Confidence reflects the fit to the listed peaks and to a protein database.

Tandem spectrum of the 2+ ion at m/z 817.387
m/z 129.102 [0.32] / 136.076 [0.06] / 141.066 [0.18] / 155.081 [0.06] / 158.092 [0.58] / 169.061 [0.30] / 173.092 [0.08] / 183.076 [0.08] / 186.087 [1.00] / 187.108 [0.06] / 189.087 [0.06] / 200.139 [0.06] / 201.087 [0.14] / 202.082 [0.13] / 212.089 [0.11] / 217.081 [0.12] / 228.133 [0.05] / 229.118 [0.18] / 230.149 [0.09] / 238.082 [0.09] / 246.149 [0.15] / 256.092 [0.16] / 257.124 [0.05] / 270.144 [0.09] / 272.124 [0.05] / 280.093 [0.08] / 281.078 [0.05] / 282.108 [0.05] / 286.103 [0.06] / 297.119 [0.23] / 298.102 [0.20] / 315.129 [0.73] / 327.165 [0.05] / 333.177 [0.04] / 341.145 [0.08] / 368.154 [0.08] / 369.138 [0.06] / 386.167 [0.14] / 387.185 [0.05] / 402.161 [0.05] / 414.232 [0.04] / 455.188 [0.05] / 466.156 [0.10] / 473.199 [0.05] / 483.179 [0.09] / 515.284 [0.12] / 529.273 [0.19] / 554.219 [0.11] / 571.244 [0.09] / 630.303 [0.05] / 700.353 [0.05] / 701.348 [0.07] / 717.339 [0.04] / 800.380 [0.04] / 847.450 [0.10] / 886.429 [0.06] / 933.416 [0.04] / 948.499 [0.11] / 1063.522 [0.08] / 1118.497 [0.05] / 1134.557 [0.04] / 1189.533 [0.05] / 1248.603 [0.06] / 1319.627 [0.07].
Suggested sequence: NAEANADTKGLDTSNL - firm, 99%
PTMs: none
Formula: C65H108N20O29
Theoretical neutral mass: 1632.7591 Da
Bonds covered: 8 of 15
Precursor neutral mass: 1632.759 Da
Residues the ladder does not order: N1-A2, K9-T13, S14-L16
Identified fragments:
| m/z | ion |
|---|---|
| 333.18 | y(3) |
| 847.45 | y(8) |
| 948.50 | y(9) |
| 1063.52 | y(10) |
| 1134.56 | y(11) |
| 1248.60 | y(12) |
| 1319.63 | y(13) |
| 186.09 | b(2) |
| 315.13 | b(3) |
| 386.17 | b(4) |
| 571.24 | b(6) |
| 228.13 | y(2)-18 |
| 229.12 | y(2)-17 |
| 701.35 | y(7)-18 |
| 169.06 | b(2)-17 |
| 297.12 | b(3)-18 |
| 298.10 | b(3)-17 |
| 368.15 | b(4)-18 |
| 369.14 | b(4)-17 |
| 483.18 | b(5)-17 |
| 554.22 | b(6)-17 |
| 158.09 | a(2) |
| 173.09 | AE-28 internal |
| 183.08 | AE-18 internal |
| 189.09 | TS internal |
| 201.09 | AE internal |
| 202.08 | SN internal |
| 217.08 | DT internal |
| 230.15 | TK internal |
| 257.12 | ANA internal |
| 272.12 | AEA internal |
| 387.19 | GLDT internal |
| 402.16 | NADT internal |
| 414.23 | KGLD internal |

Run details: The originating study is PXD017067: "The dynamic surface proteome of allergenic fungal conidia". Protease used: trypsin. Spectra from Q Exactive.